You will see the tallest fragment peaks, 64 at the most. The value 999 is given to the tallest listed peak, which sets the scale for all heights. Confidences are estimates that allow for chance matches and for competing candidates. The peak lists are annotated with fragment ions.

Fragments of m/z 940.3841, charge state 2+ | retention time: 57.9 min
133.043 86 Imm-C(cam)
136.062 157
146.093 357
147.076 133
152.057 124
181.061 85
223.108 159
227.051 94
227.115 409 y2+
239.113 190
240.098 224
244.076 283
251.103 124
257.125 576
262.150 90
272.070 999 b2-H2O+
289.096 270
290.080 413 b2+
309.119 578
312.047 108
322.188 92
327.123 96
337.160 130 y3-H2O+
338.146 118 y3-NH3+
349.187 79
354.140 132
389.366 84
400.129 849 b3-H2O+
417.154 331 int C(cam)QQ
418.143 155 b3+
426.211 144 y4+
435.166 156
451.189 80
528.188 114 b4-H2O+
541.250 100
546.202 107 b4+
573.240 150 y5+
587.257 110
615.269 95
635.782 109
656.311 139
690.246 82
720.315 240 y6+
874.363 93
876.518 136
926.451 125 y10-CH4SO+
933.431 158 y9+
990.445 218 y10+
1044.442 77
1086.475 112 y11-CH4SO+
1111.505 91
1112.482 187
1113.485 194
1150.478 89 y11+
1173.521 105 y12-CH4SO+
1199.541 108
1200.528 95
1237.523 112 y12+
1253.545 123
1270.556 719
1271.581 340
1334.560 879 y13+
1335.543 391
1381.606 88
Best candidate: EC(cam)QQPSC(cam)GGGVFM(ox)AQHA
Conf.: secure
Other candidates: none found
Mods: carbamidomethylation on C2, carbamidomethylation on C7 and oxidation on M13 | Molecular formula: C75H114N24O27S3 | Calculated mass: 1878.7447 Da | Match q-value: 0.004 | Source protein: Ubiquitin-like protein 1-ribosomal protein eS31 fusion protein (rps-27A, P37165) | Protein positions: 114-130 | Measured neutral mass: 1878.754 Da | Peptide ends: one end was not made by the enzyme | Order not shown by the fragments: E1-C2, G9-V11, A14-Q15, H16-A17

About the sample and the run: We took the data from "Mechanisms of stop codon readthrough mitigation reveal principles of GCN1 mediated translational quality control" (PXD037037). The study's record names Caenorhabditis elegans and Homo sapiens. Peptides were produced with trypsin as the protease. Spectra were acquired by HCD fragmentation; the instrument was Q Exactive HF.